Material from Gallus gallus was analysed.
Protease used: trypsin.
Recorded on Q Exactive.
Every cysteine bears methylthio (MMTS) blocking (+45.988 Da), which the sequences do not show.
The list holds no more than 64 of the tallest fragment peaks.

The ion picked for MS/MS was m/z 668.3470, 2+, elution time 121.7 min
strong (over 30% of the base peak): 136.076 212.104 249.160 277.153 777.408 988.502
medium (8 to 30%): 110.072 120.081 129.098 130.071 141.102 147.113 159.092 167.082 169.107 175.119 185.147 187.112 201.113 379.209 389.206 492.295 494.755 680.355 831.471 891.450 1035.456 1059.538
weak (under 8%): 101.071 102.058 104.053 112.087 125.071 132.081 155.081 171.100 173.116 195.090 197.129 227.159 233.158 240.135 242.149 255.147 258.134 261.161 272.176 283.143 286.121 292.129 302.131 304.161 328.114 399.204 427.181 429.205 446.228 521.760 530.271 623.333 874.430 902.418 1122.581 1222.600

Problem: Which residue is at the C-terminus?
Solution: Arginine, written R.

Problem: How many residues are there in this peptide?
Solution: The peptide is 12 residues long.

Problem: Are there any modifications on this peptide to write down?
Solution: No, none.

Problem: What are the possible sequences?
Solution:
1. LYAPNPGMLFGR - 99%

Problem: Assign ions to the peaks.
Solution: y1 +R (175.12); y3 +FG (379.21); y4 +L (492.30); y5 +M (623.33); y6 +G (680.36); y7 +P (777.41); y7^2 (389.21); y8 +N (891.45); y8^2 (446.23); y9 +P (988.50); y9^2 (494.76); y10 +A (1059.54); y10^2 (530.27); y11 +Y (1222.60); b2 +LY (277.15); y8-17 (874.43); y10-17^2 (521.76); a2 (249.16); internal-PG (155.08); internal-PN (212.10); internal-LF (261.16); internal-PGM (286.12); internal-PGML (399.20); imm M (104.05); imm R-17 (112.09); imm F (120.08); imm Y (136.08)

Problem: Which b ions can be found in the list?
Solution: b2.

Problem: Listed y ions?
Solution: y1, y3, y4, y5, y6, y7, y8, y9, y10 and y11.